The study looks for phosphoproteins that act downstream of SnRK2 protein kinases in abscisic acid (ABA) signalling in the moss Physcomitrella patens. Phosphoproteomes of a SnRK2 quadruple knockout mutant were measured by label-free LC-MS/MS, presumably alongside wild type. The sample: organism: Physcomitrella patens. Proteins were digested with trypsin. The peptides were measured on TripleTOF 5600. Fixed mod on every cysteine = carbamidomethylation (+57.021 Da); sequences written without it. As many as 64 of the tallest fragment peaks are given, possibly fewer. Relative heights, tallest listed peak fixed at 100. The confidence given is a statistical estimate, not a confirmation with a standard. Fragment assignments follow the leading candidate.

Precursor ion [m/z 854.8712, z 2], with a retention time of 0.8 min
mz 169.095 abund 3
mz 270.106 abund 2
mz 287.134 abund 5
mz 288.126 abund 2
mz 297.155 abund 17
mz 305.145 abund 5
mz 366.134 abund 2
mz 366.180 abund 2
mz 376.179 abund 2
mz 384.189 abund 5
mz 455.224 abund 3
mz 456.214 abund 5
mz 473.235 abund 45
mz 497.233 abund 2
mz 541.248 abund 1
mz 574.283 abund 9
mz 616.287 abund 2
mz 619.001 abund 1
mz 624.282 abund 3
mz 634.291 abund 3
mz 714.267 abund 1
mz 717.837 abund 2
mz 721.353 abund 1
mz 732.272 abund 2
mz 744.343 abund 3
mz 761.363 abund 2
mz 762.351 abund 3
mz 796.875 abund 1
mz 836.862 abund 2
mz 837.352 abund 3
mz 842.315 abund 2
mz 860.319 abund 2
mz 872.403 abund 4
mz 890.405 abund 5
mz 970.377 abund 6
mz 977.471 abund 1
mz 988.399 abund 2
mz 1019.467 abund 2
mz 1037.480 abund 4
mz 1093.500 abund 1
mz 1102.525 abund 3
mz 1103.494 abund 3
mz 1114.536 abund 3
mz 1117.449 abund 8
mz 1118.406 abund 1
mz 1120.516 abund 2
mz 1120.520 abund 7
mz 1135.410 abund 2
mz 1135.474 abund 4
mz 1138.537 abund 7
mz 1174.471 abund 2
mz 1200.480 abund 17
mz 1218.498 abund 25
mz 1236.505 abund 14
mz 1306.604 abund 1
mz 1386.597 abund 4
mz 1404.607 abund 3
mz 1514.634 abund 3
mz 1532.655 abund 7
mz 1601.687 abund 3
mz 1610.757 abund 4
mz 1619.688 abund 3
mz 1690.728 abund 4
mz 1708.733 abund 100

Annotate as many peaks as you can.
y3+ +QSA 305.145
y4+ +A 376.179
y5+ +P 473.235
y6+ +T 574.283
y7+ +F 721.353
y9+ +QQ 977.471
y10+ +H 1114.536
b6+ 732.272
b10+ 1236.505
b12+ +PA 1404.607
b13+ +Q 1532.655
b14+ +S 1619.688
y3-H2O+ 287.134
y5-H2O+ 455.224
y5-NH3+ 456.214
b5-H3PO4+ 497.233
b6-H3PO4+ 634.291
b6-H2O+ 714.267
b7-H3PO4+ 762.351
b7-H2O+ 842.315
b8-H3PO4+ 890.405
b8-H2O+ 970.377
b9-H3PO4+ 1037.480
b9-H2O+ 1117.449
b10-H3PO4+ 1138.537
b10-H2O+ 1218.498
b12-H2O+ 1386.597
b13-H2O+ 1514.634
b13-H3PO4++ 717.837
b14-H2O+ 1601.687
b14-H3PO4++ 761.363
precursor+ 1708.733
int PAQ 297.155
int PAQS 384.189
int HQQF 541.248

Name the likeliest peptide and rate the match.
EGS[Phospho]QLHQQFTPAQSA
Confidence: very high

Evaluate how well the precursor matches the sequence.
From the calculated m/z, 854.8700, an error of +1.4 ppm follows.

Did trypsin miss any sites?
No.

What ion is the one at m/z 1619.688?
Ion: b14+. m/z: 1619.688. Corresponds to the first 14 residues (EGSQLHQQFTPAQS), charge 1+.